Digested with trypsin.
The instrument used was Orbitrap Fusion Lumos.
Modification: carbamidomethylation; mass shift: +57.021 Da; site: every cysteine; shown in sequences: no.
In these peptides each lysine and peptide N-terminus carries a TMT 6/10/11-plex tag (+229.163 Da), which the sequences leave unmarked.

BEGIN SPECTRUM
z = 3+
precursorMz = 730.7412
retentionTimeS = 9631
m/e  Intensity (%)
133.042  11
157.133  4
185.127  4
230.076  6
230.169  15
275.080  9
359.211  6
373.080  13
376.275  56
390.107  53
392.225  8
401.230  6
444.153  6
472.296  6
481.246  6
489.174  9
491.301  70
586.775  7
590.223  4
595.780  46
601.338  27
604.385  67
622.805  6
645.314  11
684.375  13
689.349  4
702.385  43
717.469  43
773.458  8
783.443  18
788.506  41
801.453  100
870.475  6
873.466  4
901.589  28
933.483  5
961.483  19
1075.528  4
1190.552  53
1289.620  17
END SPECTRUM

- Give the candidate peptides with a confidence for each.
  ELETVCNDVLALLDK
Confidence: 99%
Competing matches: none close

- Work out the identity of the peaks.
  801.453 → b5
491.301 → y2
604.385 → y3
376.275 → y1
1190.552 → b8
390.107 → internal-CND
717.469 → y4
702.385 → b4
788.506 → y5
901.589 → y6
601.338 → b3
961.483 → b6
783.443 → b5-H2O
1289.620 → b9
230.169 → tag ion
684.375 → b4-H2O
133.042 → imm. C(cam)
275.080 → internal-CN
489.174 → internal-VCND
773.458 → a5
230.076 → internal-ND
472.296 → b2
359.211 → b1
933.483 → a6
185.127 → internal-LA
1075.528 → b7
157.133 → internal-LA-CO

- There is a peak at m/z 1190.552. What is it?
  Peak m/z 1190.552 -> b8: the first 8 residues (ELETVCND), charge 1+.

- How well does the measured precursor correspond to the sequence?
  Against the calculated m/z of 730.7412, the error is -0.1 ppm.

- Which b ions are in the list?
  b1, b2, b3, b4, b5, b6, b7, b8 and b9.